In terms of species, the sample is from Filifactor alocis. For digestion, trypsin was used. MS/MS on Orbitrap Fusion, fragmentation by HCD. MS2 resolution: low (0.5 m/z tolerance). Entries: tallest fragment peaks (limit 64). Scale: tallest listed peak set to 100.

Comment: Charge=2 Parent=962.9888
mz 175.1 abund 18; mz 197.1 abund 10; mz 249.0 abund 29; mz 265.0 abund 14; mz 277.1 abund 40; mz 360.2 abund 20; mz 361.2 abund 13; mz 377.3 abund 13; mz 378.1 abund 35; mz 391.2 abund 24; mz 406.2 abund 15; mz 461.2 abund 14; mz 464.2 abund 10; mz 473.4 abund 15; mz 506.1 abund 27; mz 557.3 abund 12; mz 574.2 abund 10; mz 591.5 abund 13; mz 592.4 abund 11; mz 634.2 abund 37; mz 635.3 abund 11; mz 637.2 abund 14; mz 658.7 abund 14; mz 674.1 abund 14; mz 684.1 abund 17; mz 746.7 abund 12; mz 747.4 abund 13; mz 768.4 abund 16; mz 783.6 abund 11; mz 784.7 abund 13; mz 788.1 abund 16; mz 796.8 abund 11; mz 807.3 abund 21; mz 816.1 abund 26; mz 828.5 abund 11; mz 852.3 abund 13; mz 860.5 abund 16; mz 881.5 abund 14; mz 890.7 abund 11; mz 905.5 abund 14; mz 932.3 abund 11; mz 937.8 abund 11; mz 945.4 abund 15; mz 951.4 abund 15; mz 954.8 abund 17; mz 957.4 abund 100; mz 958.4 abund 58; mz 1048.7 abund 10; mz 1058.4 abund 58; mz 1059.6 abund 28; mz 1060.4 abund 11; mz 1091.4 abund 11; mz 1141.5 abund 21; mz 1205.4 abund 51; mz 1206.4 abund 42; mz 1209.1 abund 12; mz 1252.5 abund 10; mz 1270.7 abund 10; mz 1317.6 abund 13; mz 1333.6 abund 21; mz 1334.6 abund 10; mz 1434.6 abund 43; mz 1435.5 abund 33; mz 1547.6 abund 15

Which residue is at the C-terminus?
R, arginine.

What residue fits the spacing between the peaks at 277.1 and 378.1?
A residue mass of 101.0, that of threonine (T), matches the observed gap of 101.0.

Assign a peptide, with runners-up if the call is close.
  IYTLTQM[Oxidation]TPLLQDTDR, high, 99%

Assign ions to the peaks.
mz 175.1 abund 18 [y1]; mz 197.1 abund 10 [?]; mz 249.0 abund 29 [?]; mz 265.0 abund 14 [?]; mz 277.1 abund 40 [b2]; mz 360.2 abund 20 [b3-18]; mz 361.2 abund 13 [?]; mz 377.3 abund 13 [?]; mz 378.1 abund 35 [b3]; mz 391.2 abund 24 [y3]; mz 406.2 abund 15 [?]; mz 461.2 abund 14 [?]; mz 464.2 abund 10 [?]; mz 473.4 abund 15 [?]; mz 506.1 abund 27 [y4]; mz 557.3 abund 12 [?]; mz 574.2 abund 10 [b5-18]; mz 591.5 abund 13 [?]; mz 592.4 abund 11 [?]; mz 634.2 abund 37 [y5]; mz 635.3 abund 11 [y5 isotope]; mz 637.2 abund 14 [?]; mz 658.7 abund 14 [?]; mz 674.1 abund 14 [?]; mz 684.1 abund 17 [?]; mz 746.7 abund 12 [?]; mz 747.4 abund 13 [y6]; mz 768.4 abund 16 [?]; mz 783.6 abund 11 [?]; mz 784.7 abund 13 [?]; mz 788.1 abund 16 [?]; mz 796.8 abund 11 [?]; mz 807.3 abund 21 [?]; mz 816.1 abund 26 [?]; mz 828.5 abund 11 [?]; mz 852.3 abund 13 [?]; mz 860.5 abund 16 [y7]; mz 881.5 abund 14 [?]; mz 890.7 abund 11 [?]; mz 905.5 abund 14 [?]; mz 932.3 abund 11 [?]; mz 937.8 abund 11 [?]; mz 945.4 abund 15 [?]; mz 951.4 abund 15 [b8-17]; mz 954.8 abund 17 [?]; mz 957.4 abund 100 [y8]; mz 958.4 abund 58 [y8 isotope]; mz 1048.7 abund 10 [?]; mz 1058.4 abund 58 [y9]; mz 1059.6 abund 28 [y9 isotope]; mz 1060.4 abund 11 [?]; mz 1091.4 abund 11 [?]; mz 1141.5 abund 21 [?]; mz 1205.4 abund 51 [y10]; mz 1206.4 abund 42 [y10 isotope]; mz 1209.1 abund 12 [?]; mz 1252.5 abund 10 [?]; mz 1270.7 abund 10 [?]; mz 1317.6 abund 13 [?]; mz 1333.6 abund 21 [y11]; mz 1334.6 abund 10 [y11 isotope]; mz 1434.6 abund 43 [y12]; mz 1435.5 abund 33 [y12 isotope]; mz 1547.6 abund 15 [y13]